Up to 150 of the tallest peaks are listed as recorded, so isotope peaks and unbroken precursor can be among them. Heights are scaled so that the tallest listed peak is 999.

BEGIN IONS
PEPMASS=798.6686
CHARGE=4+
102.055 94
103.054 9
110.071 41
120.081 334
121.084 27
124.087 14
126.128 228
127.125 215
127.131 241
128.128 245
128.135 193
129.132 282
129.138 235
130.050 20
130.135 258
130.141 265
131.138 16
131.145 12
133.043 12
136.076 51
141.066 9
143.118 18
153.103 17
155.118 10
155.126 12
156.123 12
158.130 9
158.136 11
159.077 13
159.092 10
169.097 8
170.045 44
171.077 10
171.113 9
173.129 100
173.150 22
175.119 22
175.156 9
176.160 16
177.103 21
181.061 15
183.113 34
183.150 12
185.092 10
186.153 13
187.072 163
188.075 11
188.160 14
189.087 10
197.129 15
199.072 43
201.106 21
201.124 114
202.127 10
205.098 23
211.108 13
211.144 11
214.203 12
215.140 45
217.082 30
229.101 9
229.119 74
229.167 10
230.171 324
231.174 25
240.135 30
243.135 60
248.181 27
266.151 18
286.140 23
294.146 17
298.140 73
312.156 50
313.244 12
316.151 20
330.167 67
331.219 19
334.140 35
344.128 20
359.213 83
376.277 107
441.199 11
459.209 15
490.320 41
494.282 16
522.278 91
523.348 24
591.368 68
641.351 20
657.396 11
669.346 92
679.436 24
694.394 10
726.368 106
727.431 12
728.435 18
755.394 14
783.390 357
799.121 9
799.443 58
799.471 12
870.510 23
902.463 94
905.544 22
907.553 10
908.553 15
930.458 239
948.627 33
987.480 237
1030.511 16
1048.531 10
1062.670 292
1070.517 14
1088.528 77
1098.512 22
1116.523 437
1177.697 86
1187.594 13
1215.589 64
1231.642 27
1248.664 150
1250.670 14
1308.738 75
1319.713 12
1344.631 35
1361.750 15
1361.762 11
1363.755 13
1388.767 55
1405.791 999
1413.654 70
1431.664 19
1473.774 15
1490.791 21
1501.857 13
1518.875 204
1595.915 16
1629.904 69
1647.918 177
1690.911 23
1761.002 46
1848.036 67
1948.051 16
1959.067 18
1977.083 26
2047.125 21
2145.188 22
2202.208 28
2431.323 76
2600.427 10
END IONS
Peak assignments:
mz,ion
376.277,y1 +K(tmt)
490.320,y2 +N
591.368,y3 +T
948.627,y4 +K(tmt)
1062.670,y5 +N
1177.697,y6 +D
1308.738,y7 +M
1405.791,y8 +P
1518.875,y9 +L
1647.918,y10 +E
1761.002,y11 +I
1848.036,y12 +S
1977.083,y13 +E
359.213,b1 +(tmt)-E
522.278,b2 +Y
669.346,b3 +F
726.368,b4 +G
783.390,b5 +G
930.458,b6 +F
987.480,b7 +G
1116.523,b8 +E
1215.589,b9 +V
1344.631,b10 +E
1431.664,b11 +S
1388.767,y8-17
694.394,y8-18^2+
1501.857,y9-17
1629.904,y10-18
1959.067,y13-18
1098.512,b8-18
1413.654,b11-18
331.219,a1
494.282,a2
641.351,a3
755.394,a5
902.463,a6
1088.528,a8
1187.594,a9
159.077,int. GE-28
173.129,int. SI-28
177.103,int. FG-28
183.113,int. SI-18
183.150,int. LP-28
187.072,int. GE
189.087,int. ES-28
199.072,int. ES-18
201.106,int. PM-28
201.124,int. SI
205.098,int. FG
211.108,int. EV-18
211.144,int. LP
215.140,int. IE-28
217.082,int. ES
229.101,int. PM
229.119,int. EV
243.135,int. IE
286.140,int. GEV
298.140,int. VES-18
312.156,int. ESI-18
316.151,int. VES
330.167,int. ESI
334.140,int. FGE
344.128,int. PMD
459.209,int. ESIE
102.055,E immonium
120.081,F immonium
136.076,Y immonium
230.171,cleaved tag
126.128,tag reporter
127.125,tag reporter
127.131,tag reporter
128.128,tag reporter
128.135,tag reporter
129.132,tag reporter
129.138,tag reporter
130.135,tag reporter
130.141,tag reporter
131.138,tag reporter
131.145,tag reporter
121.084,F immonium 13C
188.075,int. GE 13C
202.127,int. SI 13C
231.174,cleaved tag 13C
Potential peptides:
1) (tmt)-EYFGGFGEVESIELPMDNK(tmt)TNK(tmt) - 99%
PTMs: a TMT 6/10/11-plex tag on the N-terminus, a TMT 6/10/11-plex tag on K19 and a TMT 6/10/11-plex tag on K22; Formula: C135[13C]12H226N29[15N]3O44S; Monoisotopic mass: 3190.6465 Da; Error: -0.4 ppm; Share of listed intensity explained: 87%; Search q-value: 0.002; From protein: Heterogeneous nuclear ribonucleoprotein D0 (HNRNPD, Q14103); Organism: Homo sapiens; Measured neutral mass: 3190.645 Da; Residues the ladder does not order: none

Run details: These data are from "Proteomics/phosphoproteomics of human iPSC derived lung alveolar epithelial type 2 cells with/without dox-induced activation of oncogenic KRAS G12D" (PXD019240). The sample under study is from Homo sapiens. Sample conditions: strain: iPSC line with NKX2-1 GFP and SFTPC tdTomato reporters; material: iPSC-derived alveolar epithelial type 2 cells; genotype: doxycycline-inducible KRAS G12D in AAVS1; extract: whole proteome; tmt mix: doxycycline vs vehicle. Digestion was done with trypsin. MS used: Q Exactive HF-X. Fragment peaks have been charge-reduced to 1+ wherever their charge could be determined.